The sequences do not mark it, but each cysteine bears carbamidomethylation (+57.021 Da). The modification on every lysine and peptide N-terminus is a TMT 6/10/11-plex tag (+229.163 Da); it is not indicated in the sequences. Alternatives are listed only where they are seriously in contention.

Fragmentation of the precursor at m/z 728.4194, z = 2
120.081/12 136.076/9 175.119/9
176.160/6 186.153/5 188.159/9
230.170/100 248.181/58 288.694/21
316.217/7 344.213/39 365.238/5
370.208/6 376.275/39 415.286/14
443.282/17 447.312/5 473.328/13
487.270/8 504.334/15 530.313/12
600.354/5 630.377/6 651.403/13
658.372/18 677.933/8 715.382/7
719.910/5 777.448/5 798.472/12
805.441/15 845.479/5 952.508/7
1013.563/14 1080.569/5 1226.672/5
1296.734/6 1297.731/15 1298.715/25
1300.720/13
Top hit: NVSQFFQK (high)
Modified residues: only the fixed ones
Elemental formula: C62[13C]8H108N14[15N]2O17
Precursor mass error: -3.1 ppm
Share of listed intensity explained: 60%
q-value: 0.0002
Protein match: Serine/threonine-protein kinase RIO3 (RIOK3, O14730)
Location: 445-452
Taxon: Homo sapiens
Order not fixed by the main ion series: none
Assigned peaks: 376.275 [y1]; 504.334 [y2]; 651.403 [y3]; 798.472 [y4]; 1013.563 [y6]; 344.213 [b1]; 443.282 [b2]; 530.313 [b3]; 658.372 [b4]; 805.441 [b5]; 952.508 [b6]; 1080.569 [b7]; 316.217 [a1]; 415.286 [a2]; 630.377 [a4]; 777.448 [a5]; 719.910 [p-NH3^2+]; 120.081 [F immonium]; 230.170 [cleaved tag]

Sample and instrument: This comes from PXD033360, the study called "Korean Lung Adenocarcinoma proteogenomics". Species: Homo sapiens. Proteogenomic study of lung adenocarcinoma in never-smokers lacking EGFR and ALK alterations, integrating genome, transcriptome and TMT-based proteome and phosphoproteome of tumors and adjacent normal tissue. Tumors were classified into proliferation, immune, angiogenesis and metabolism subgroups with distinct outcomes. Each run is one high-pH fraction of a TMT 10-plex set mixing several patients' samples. Sample conditions: material: lung tissue; clinical group: never-smoker lung adenocarcinoma without EGFR or ALK alteration; extract: tryptic peptides, high-pH reversed-phase fraction, global proteome; fraction: 1. The proteins were cleaved with trypsin. Peptides were fragmented with HCD and the spectra were recorded on Q Exactive.